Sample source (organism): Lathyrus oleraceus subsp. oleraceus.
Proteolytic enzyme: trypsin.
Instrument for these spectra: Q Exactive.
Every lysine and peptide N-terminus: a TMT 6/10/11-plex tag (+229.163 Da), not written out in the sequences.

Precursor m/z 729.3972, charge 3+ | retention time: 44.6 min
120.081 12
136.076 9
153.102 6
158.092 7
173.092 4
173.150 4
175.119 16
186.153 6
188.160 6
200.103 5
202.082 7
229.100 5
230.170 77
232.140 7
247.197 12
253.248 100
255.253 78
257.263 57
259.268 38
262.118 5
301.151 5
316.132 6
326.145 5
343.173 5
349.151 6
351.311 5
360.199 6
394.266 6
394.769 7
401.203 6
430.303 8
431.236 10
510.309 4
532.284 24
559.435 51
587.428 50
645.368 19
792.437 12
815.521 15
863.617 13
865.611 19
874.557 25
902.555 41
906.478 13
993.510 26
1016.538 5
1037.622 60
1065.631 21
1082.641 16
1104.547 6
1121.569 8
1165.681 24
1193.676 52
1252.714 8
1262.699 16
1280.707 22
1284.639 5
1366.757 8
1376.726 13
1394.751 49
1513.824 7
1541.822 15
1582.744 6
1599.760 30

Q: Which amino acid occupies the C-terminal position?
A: R (arginine).

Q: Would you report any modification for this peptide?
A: None.

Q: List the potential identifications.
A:
* KPMSYQSNFITAQGR - 99%

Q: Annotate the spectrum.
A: Imm-F = 120.081 | Imm-Y = 136.076 | y(1)-NH3 = 158.092 | int TA = 173.092 | y(1) = 175.119 | int AQ = 200.103 | int SN = 202.082 | int PM = 229.100 | whole tag = 230.170 | y(2) = 232.140 | int NF = 262.118 | int TAQ = 301.151 | int PMS = 316.132 | y(3)-NH3 = 343.173 | int SNF = 349.151 | y(3) = 360.199 | y(4) = 431.236 | y(5) = 532.284 | a(1) = 559.435 | b(1) = 587.428 | y(6) = 645.368 | y(7) = 792.437 | b(3) = 815.521 | a(4) = 874.557 | b(4) = 902.555 | y(8) = 906.478 | y(9) = 993.510 | y(10)-NH3 = 1104.547 | y(10) = 1121.569 | a(6) = 1165.681 | b(6) = 1193.676 | a(7) = 1252.714 | b(7)-H2O = 1262.699 | b(7) = 1280.707 | y(11) = 1284.639 | a(8) = 1366.757 | b(8) = 1394.751 | a(9) = 1513.824 | b(9) = 1541.822 | y(14)-NH3 = 1582.744 | y(14) = 1599.760

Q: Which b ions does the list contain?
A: b1, b3, b4, b6, b7, b8 and b9.